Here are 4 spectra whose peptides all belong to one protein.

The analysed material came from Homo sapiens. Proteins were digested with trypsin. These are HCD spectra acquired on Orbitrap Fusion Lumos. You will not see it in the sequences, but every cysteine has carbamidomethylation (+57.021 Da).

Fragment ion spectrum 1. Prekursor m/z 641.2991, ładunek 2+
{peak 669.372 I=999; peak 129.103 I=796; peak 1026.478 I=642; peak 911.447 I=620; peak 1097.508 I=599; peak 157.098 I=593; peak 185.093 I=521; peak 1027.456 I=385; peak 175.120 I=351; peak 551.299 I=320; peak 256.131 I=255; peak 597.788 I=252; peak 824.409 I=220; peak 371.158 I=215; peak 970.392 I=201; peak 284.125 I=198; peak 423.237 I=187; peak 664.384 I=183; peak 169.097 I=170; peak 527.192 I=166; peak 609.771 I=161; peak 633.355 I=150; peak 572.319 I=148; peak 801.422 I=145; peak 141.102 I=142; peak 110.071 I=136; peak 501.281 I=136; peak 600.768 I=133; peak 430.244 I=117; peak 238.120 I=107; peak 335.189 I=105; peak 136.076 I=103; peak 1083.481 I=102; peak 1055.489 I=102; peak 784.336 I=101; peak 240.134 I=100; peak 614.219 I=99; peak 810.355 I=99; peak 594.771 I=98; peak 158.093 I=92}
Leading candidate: SPADSCIQFTR (0.99)
Interpreted peaks:
175.120: y1 +R
423.237: y3 +FT
551.299: y4 +Q
664.384: y5 +I
824.409: y6 +C
911.447: y7 +S
1026.478: y8 +D
1097.508: y9 +A
597.788: y10^2+ +P
185.093: b2 +SP
256.131: b3 +A
371.158: b4 +D
158.093: y1-NH3
238.120: b3-H2O
157.098: a2
141.102: internal PA-CO
169.097: internal PA
284.125: internal PAD

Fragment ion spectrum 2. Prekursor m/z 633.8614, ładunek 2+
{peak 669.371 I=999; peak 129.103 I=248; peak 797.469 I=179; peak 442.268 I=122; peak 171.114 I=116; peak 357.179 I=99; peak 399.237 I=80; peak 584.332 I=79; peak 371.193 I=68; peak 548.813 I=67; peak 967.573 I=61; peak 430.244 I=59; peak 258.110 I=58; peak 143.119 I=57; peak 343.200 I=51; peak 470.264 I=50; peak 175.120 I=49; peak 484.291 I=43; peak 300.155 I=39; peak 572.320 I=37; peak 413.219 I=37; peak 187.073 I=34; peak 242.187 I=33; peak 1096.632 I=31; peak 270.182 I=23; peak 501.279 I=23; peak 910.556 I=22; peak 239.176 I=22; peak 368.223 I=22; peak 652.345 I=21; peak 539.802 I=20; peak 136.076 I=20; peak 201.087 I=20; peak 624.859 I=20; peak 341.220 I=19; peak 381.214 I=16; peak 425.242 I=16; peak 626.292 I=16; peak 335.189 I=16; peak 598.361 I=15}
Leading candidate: VAEGLKPAAPSAR (0.99)
Interpreted peaks:
175.120: y1 +R
430.244: y4 +PSA
501.279: y5 +A
572.320: y6 +A
669.371: y7 +P
335.189: y7^2+
797.469: y8 +K
399.237: y8^2+
910.556: y9 +L
967.573: y10 +G
484.291: y10^2+
548.813: y11^2+ +E
584.332: y12^2+ +A
171.114: b2 +VA
300.155: b3 +E
357.179: b4 +G
470.264: b5 +L
598.361: b6 +K
413.219: y4-NH3
652.345: y7-NH3
539.802: y11-H2O^2+
143.119: a2
442.268: a5
624.859: precursor-H2O^2+
187.073: internal EG
201.087: internal AE
242.187: internal LK
258.110: internal AEG
371.193: internal AEGL

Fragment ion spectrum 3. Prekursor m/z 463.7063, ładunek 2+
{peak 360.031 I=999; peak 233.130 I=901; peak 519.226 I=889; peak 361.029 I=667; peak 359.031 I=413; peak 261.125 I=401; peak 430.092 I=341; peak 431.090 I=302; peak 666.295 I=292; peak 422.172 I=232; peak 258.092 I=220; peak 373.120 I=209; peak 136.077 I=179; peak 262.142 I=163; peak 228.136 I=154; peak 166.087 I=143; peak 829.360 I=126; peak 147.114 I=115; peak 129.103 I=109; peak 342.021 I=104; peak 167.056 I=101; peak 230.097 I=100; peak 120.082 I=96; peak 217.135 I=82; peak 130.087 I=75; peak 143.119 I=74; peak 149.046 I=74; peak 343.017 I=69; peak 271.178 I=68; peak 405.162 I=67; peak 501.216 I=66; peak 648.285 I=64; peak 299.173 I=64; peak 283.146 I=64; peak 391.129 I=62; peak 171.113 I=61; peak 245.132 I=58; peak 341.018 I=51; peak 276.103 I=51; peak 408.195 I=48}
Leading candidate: PYFPCDK (0.99)
Interpreted peaks:
147.114: y1 +K
262.142: y2 +D
422.172: y3 +C
519.226: y4 +P
666.295: y5 +F
829.360: y6 +Y
261.125: b2 +PY
408.195: b3 +F
129.103: y1-H2O
130.087: y1-NH3
501.216: y4-H2O
648.285: y5-H2O
233.130: a2
217.135: internal FP-CO
230.097: internal PC-CO
245.132: internal FP
258.092: internal PC
373.120: internal PCD
405.162: internal FPC
120.082: imm F
136.077: imm Y

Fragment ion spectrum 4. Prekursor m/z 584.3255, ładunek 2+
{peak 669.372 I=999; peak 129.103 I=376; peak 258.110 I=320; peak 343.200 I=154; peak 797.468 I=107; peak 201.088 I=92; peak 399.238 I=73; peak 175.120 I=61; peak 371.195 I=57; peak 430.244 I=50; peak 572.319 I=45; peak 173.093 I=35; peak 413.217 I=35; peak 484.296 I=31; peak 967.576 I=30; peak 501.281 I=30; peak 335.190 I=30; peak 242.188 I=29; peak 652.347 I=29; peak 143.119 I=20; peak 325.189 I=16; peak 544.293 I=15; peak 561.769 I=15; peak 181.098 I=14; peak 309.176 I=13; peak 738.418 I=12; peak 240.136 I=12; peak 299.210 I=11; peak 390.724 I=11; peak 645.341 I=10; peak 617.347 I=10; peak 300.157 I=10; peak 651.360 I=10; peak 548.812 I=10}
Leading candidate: AEGLKPAAPSAR (0.99)
Interpreted peaks:
175.120: y1 +R
430.244: y4 +PSA
501.281: y5 +A
572.319: y6 +A
669.372: y7 +P
335.190: y7^2+
797.468: y8 +K
399.238: y8^2+
967.576: y10 +GL
484.296: y10^2+
548.812: y11^2+ +E
201.088: b2 +AE
258.110: b3 +G
371.195: b4 +L
738.418: b8
413.217: y4-NH3
651.360: y7-H2O
652.347: y7-NH3
390.724: y8-NH3^2+
325.189: b7-H2O^2+
173.093: a2
343.200: a4
240.136: internal PAA
242.188: internal LK
299.210: internal GLK
300.157: internal EGL

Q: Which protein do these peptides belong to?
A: B-cell lymphoma 6 protein (BCL6, P41182).

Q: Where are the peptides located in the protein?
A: SPADSCIQFTR (3-13), VAEGLKPAAPSAR (277-289), AEGLKPAAPSAR (278-289), PYFPCDK (292-298).

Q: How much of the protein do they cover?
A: Sequence coverage: 31/706 residues, 4%.